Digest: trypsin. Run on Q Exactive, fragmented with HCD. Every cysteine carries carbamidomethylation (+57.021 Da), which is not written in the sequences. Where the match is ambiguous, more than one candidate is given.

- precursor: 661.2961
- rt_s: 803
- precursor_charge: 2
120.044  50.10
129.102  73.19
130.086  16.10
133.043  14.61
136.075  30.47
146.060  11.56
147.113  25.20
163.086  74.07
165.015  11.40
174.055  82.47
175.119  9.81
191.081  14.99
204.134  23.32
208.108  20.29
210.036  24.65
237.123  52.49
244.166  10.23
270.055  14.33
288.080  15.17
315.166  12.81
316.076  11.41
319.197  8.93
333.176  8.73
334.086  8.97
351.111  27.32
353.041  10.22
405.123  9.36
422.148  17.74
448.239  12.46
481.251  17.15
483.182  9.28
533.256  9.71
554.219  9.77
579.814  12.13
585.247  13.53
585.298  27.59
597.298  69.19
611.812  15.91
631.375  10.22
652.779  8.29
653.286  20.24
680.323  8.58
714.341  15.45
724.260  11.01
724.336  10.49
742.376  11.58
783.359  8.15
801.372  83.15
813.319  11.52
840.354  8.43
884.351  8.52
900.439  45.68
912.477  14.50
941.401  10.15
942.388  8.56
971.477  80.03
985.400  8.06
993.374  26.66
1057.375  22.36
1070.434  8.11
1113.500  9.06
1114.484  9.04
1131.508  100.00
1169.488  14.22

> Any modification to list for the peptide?
Yes. What should be reported: oxidation to kynurenine on W1.

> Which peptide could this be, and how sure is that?
W[Trp->Kynurenin]CAVSEHEATK
Confidence: strong

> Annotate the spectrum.
129.102 y1-H2O
130.086 y1-NH3
133.043 C(cam) immonium
147.113 y1
163.086 a1
319.197 y3
351.111 b2
422.148 b3
448.239 y4
483.182 int SEHE
585.298 y5
652.779 precursor-NH3^2+
714.341 y6
783.359 y7-H2O
801.372 y7
900.439 y8
971.477 y9
1113.500 y10-H2O
1114.484 y10-NH3
1131.508 y10

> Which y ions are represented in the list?
y1, y3, y4, y5, y6, y7, y8, y9 and y10.